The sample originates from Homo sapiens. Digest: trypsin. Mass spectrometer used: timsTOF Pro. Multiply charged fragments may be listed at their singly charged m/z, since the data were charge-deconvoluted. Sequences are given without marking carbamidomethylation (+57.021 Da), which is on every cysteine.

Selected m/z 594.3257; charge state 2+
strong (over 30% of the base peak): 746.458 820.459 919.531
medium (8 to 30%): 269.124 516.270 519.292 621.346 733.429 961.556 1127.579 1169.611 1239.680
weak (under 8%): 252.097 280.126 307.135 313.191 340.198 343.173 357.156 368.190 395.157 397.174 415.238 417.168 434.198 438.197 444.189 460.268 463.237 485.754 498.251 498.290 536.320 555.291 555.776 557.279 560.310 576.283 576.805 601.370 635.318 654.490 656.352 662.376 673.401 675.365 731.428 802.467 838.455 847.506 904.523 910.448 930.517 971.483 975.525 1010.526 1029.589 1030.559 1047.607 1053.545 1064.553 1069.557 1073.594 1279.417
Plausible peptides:
- NVGPFLAVDQK - fairly confident, 90%
Elemental formula: C54H86N14O16; Theoretical neutral mass: 1186.6346 Da; Bonds covered: 4 of 10; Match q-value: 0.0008; Protein match: NXPE family member 3 (NXPE3, Q969Y0); Observed mass: 1186.637 Da; Order not fixed by the main ion series: V2-P4, A7-K11
Marked peaks: a4 340.20, b4 368.19, GPFL internal 415.24, y5 560.31, y6-17 656.35, y6 673.40, y7 820.46, y10 1073.59